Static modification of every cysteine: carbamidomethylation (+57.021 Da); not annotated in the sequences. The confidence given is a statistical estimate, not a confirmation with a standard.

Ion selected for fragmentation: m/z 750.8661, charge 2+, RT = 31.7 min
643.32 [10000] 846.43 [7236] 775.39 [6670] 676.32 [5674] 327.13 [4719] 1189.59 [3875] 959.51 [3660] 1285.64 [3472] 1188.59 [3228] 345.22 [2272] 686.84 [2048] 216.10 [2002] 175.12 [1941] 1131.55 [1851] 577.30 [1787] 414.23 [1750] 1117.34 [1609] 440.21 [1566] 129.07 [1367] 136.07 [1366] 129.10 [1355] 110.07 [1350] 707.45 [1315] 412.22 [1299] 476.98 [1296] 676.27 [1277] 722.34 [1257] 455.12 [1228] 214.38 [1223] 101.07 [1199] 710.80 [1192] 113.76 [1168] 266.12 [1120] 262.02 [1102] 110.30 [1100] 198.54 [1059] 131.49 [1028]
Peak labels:
y13 2+: 643.32
y8: 846.43
y7: 775.39
y6: 676.32
int. PGGD: 327.13
y12 M+1: 1189.59
y9: 959.51
y13: 1285.64
y12: 1188.59
y3: 345.22
y14 2+: 686.84
b3: 216.10
y1: 175.12
y11: 1131.55
int. PGGDL: 440.21
b2: 129.07
a2: 101.07
ID: GASPGGDLAVSEDAVR, near certain, 99%
Formula: C61H101N19O25
Calculated monoisotopic mass: 1499.7216 Da
Error: -2.6 ppm
Protein: Valine--tRNA ligase (valS, P9WFS9)
Taxon: Mycobacterium tuberculosis
Precursor neutral mass: 1499.718 Da
Order not shown by the fragments: G1-A2, G6-D7, S11-D13, A14-V15

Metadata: The study covers Homo sapiens and Mycobacterium tuberculosis H37Rv. Proof-of-concept study testing whether pulmonary tuberculosis can be diagnosed from exhaled breath condensate (EBC) by detecting Mycobacterium tuberculosis lipids, lipoarabinomannan and proteins. Label-free proteomics compared individual EBCs from smear-positive adult TB patients and culture- or smear-positive children with healthy adults, healthy children and adults with bacterial pneumonia, and followed some children during anti-TB treatment. The sample: material: exhaled breath condensate; extract: total protein, trypsin digest. Protein digestion was performed with trypsin. Spectra were acquired on Q Exactive HF-X.